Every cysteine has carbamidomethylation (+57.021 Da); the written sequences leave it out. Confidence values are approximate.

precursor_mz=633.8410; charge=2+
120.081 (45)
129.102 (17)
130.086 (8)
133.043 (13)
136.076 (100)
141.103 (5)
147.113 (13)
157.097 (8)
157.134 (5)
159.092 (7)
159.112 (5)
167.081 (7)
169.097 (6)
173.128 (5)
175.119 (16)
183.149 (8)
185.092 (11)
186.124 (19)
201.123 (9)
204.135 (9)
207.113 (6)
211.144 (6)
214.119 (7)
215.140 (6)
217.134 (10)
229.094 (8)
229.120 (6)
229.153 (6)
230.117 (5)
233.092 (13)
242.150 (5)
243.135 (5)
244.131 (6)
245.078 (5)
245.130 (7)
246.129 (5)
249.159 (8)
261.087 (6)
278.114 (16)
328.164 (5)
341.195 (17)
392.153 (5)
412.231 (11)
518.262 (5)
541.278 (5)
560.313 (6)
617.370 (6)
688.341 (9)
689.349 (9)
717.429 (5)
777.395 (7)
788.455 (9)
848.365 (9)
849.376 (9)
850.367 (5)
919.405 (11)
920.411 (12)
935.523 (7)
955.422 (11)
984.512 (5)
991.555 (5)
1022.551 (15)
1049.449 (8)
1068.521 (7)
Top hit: FPSFAIQETVK [firm, 99%]
Mods: none
Chemical formula: C60H91N13O17
Precursor error: +1.5 ppm
Explained intensity: 22%
Bonds covered: 5 of 10
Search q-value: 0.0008
Residues whose order the peaks leave open: A5-V10
Fragment annotation:
- immonium F, 120.081
- y1-18, 129.102
- y9, 1022.551
- y1, 147.113
- a2, 217.134
- y7, 788.455
- y1-17, 130.086
- y8, 935.523
- b2, 245.130
- y2-17, 229.153
- y10(2+), 560.313
Probably co-isolated: YNNVEDLEACFEAHGK (3+), giving y2 204.135, b2 278.114, y3 341.195, y4 412.231, y5 541.278, y6 688.341

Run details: Sample source (organism): Sporothrix sp. The protein sample was treated with trypsin for digestion. Instrument: Orbitrap Exploris 480 (fragmentation by HCD).